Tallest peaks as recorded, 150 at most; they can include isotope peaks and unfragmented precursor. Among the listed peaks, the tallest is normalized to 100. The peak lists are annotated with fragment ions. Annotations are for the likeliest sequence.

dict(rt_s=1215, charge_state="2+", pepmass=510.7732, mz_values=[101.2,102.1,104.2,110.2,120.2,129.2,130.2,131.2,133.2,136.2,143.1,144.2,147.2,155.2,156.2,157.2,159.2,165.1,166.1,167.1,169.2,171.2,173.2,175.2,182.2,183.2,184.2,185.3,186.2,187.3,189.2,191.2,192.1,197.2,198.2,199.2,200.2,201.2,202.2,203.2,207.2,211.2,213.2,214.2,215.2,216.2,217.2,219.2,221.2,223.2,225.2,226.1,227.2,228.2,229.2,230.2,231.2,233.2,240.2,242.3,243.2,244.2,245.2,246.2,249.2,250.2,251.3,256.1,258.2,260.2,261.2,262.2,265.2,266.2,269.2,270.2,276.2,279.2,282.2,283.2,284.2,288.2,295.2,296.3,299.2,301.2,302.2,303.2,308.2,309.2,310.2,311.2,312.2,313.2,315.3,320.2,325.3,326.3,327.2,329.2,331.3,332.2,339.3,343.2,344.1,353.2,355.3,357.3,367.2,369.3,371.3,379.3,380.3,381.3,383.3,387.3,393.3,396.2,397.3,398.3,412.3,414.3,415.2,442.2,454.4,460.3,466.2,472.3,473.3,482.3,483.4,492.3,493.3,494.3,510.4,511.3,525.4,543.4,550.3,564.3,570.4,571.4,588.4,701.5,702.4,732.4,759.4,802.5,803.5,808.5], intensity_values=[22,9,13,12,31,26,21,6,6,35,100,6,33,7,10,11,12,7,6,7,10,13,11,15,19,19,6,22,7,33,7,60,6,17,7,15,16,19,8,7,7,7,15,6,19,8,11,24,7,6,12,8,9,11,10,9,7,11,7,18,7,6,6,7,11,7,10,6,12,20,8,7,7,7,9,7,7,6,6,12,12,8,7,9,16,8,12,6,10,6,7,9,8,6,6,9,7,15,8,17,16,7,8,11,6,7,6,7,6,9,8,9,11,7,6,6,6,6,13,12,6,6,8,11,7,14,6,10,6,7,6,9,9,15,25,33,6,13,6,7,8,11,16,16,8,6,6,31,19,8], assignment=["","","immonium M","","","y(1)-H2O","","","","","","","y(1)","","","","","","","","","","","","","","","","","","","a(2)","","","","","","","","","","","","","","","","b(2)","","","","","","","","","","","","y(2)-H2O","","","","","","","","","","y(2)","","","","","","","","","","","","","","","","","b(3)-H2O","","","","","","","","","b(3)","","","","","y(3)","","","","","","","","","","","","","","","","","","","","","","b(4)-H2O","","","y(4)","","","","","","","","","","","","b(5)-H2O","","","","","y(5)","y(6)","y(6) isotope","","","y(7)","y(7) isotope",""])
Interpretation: SMTLQEAIK (0.99)
PTMs: none | Calculated mass: 1019.5321 Da | Precursor mass error: -0.3 ppm | Matched intensity: 20% | Cleavages seen: 7 of 8 | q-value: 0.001 | Source protein: Proteasome subunit alpha type (551956, A0A7M7ILI3) | Location: 188-196 | Species: Apis mellifera

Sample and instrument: Source species: Apis mellifera. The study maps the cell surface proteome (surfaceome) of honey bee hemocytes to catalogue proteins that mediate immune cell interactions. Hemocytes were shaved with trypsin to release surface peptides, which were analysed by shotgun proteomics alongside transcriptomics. Sample conditions: material: hemocytes; extract: cell-surface tryptic shaving peptides. Digestion of the proteins employed trypsin. The peptide ions were fragmented by HCD; the mass spectrometer was Orbitrap Exploris 240. Fragment masses are of low resolution, good to about 0.5 m/z.